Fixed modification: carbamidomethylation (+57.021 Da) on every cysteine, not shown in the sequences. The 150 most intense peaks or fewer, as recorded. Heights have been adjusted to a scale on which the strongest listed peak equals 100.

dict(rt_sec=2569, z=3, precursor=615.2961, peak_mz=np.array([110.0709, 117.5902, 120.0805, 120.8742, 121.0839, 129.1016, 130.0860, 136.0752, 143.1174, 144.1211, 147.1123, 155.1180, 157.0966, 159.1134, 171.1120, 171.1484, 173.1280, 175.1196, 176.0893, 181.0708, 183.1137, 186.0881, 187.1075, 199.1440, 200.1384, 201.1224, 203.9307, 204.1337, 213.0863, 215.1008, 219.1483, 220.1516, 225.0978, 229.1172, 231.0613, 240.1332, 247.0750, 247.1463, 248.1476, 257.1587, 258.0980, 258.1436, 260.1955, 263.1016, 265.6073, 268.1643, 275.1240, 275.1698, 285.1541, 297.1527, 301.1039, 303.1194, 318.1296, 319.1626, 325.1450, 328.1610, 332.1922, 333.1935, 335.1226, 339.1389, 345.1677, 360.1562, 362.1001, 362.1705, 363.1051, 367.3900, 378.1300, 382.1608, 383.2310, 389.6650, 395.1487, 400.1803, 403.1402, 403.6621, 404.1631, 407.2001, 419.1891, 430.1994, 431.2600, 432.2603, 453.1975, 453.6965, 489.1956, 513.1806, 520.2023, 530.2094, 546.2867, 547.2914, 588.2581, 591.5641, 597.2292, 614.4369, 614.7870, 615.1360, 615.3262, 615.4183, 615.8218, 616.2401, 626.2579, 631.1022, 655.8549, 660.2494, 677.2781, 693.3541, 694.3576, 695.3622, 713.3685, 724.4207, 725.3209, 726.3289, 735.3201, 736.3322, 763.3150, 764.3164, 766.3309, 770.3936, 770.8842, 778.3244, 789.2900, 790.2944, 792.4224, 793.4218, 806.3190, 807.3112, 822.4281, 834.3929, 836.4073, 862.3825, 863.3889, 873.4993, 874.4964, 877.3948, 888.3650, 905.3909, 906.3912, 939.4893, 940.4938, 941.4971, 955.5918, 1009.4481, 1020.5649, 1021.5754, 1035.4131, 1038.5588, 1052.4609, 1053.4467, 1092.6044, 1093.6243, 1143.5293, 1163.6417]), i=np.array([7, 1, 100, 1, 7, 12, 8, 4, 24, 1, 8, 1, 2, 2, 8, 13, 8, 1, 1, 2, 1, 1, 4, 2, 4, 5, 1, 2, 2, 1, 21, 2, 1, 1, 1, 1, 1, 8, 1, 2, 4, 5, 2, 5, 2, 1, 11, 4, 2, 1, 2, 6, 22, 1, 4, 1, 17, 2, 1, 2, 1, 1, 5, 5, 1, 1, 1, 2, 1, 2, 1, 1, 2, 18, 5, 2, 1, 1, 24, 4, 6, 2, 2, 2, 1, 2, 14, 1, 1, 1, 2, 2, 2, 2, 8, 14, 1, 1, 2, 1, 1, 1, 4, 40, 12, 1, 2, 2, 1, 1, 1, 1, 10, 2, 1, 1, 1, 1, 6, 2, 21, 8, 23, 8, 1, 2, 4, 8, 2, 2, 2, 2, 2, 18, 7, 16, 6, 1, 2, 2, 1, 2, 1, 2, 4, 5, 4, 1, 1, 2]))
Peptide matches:
* (+43.01)-HHPDFEVFVFDVGQK (confident, 99%)
Modified residues: carbamylation on the N-terminus; Calculated mass: 1842.8689 Da; Mass error: -1.3 ppm; Explained intensity: 61%; Organism: Homo sapiens; Residues whose order the peaks leave open: P3-D4
Assignments:
immonium H 110.07
immonium F 120.08
immonium F M+1 121.08
y(1)-H2O 129.10
y(1)-NH3 130.09
y(1) 147.11
internal VG 157.10
b(1) 181.07
internal GQ 186.09
internal DV-CO 187.11
internal EV-CO 201.12
internal PD 213.09
internal DV 215.10
internal EV 229.12
y(2)-H2O 257.16
y(2)-NH3 258.14
internal DF 263.10
b(4)²⁺ 265.61
y(2) 275.17
internal VGQ 285.15
b(2) 318.13
y(3) 332.19
y(3) M+1 333.19
b(5)²⁺ 339.14
internal PDF 360.16
internal VFD 362.17
internal DVGQ 400.18
b(6)²⁺ 403.66
b(6)²⁺ M+1 404.16
internal FDVG 419.19
y(4) 431.26
y(4) M+1 432.26
b(7)²⁺ 453.20
b(7)²⁺ M+1 453.70
internal PDFE 489.20
b(4) 530.21
y(5) 546.29
y(5) M+1 547.29
b(5) 677.28
y(6) 693.35
y(6) M+1 694.36
y(6) M+2 695.36
a(6) 778.32
y(7) 792.42
y(7) M+1 793.42
b(6) 806.32
a(7) 877.39
b(7) 905.39
b(7) M+1 906.39
y(8) 939.49
y(8) M+1 940.49
y(8) M+2 941.50
y(9) 1038.56
b(8) 1052.46

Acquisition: Organism(s): Homo sapiens. Conditions of this sample: material: urine; clinical group: healthy; extract: protein fraction (ultrafiltration retentate, digested); fraction: fraction 6; method: LC-MS/MS, Q Exactive. Fragmentation mode: HCD.